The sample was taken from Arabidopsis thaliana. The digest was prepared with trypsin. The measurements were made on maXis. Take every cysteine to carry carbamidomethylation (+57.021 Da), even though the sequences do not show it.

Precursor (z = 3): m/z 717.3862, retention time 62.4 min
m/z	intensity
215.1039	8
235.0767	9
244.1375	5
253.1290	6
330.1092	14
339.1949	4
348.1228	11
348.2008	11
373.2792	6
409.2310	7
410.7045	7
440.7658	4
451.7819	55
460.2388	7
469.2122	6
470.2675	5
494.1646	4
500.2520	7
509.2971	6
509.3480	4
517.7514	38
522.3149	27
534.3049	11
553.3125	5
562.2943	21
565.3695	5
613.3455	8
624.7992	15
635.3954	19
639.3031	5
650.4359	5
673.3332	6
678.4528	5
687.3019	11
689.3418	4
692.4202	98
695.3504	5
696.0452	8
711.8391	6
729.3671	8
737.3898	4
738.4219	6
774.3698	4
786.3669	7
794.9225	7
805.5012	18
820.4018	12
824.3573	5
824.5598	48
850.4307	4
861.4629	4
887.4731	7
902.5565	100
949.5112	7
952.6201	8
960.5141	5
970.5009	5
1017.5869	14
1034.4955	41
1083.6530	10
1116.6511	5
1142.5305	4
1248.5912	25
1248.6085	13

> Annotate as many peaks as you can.
  253.1290 y_2 +PH
  409.2310 y_3 +R
  522.3149 y_4 +L
  635.3954 y_5 +I
  692.4202 y_6 +G
  805.5012 y_7 +L
  902.5565 y_8 +P
  451.7819 y_8++
  1017.5869 y_9 +D
  509.2971 y_9++
  1116.6511 y_10 +V
  794.9225 y_14++
  215.1039 b_2 +VD
  562.2943 b_5 +PLH
  774.3698 b_7 +PD
  1034.4955 b_9 +LM(ox)
  517.7514 b_9++
  1248.5912 b_11 +VD
  624.7992 b_11++
  673.3332 b_12++ +P
  949.5112 b_17++
  737.3898 y_13-H2O++
  970.5009 b_9-CH4SO
  534.3049 a_5
  348.2008 internal-PLH
  650.4359 internal-PLGILR
  687.3019 internal-PDLM(ox)VD

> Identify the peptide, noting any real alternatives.
VDPLHPDLM(ox)VDPLGILRPH
Chance of being right: 99%

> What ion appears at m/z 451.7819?
The peak at m/z 451.7819 is y_8++: the last 8 residues (PLGILRPH), charge 2+.

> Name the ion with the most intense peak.
That's y_8 at m/z 902.5565, in other words the last 8 residues (PLGILRPH), charge 1+.